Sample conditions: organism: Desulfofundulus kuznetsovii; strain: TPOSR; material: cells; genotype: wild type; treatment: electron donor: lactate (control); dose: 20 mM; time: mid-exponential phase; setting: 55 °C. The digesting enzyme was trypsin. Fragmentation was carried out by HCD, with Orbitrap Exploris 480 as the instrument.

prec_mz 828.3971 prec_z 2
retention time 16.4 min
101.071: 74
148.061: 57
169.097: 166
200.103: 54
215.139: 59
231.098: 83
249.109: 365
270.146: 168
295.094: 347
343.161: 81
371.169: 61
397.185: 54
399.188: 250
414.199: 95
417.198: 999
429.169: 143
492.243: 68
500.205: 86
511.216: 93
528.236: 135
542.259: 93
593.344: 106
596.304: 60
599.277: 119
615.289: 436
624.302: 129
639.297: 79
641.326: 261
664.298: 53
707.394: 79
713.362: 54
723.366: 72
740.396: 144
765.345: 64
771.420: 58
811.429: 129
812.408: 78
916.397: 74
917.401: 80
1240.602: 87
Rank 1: VDQANIVAQDGQPATE (confidence 99%)
Theoretical neutral mass: 1654.7798 Da | Error: -0.1 ppm | Explained intensity: 62% | Bond coverage: 9 of 15 | Protein match: Trigger factor (tig, A0A1M6IYP4) | Location: 423-438 | Order taken from the database: V1-Q3, Q9-Q12, P13-A14
Peak assignments: imm Q at 101.07 | y1 at 148.06 | internal PA at 169.10 | internal QA at 200.10 | y2-H2O at 231.10 | y2 at 249.11 | internal PAT at 270.15 | b3 at 343.16 | y4-H2O at 399.19 | b4 at 414.20 | y4 at 417.20 | b5-NH3 at 511.22 | b5 at 528.24 | b6-NH3 at 624.30 | b6 at 641.33 | b7-NH3 at 723.37 | b7 at 740.40 | b8 at 811.43 | y9 at 916.40 | y9 isotope at 917.40